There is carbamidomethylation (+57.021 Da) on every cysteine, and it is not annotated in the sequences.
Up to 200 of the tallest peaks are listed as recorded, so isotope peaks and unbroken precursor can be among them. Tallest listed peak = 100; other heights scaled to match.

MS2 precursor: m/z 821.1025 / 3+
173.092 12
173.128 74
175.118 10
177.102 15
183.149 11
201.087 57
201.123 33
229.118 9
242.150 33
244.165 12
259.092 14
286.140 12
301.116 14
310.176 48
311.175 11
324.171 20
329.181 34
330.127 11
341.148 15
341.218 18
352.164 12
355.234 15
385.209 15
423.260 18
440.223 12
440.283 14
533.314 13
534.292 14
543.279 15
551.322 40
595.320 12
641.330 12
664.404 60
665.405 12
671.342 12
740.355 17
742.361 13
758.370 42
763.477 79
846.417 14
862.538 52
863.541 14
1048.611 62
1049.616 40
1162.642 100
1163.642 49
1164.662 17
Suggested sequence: SLQASAEALAEEVNGEVVLQLYK (near certain)
PTMs: none
Chemical formula: C108H177N27O38
Mass error: +4.4 ppm
Explained intensity: 81%
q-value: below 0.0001
Observed mass: 2460.286 Da
Marked peaks: internal-AE-28 (173.092), a2 (173.128), internal-AE (201.087), b2 (201.123), internal-EV (229.118), internal-LQ (242.150), internal-EE (259.092), internal-GEV (286.140), internal-NGE (301.116), y2 (310.176), b3-18 (311.175), b3 (329.181), internal-AEE (330.127), internal-VLQ (341.218), internal-LQL (355.234), internal-AEAL (385.209), y3 (423.260), y4-17 (534.292), y4 (551.322), y5 (664.404), y5 13C (665.405), b8-18 (740.355), b8 (758.370), y6 (763.477), y7 (862.538), y7 13C (863.541), y9 (1048.611), y9 13C (1049.616), y10 (1162.642), y10 13C (1163.642)

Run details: The digesting enzyme was trypsin. Acquisition: HCD on Q Exactive HF.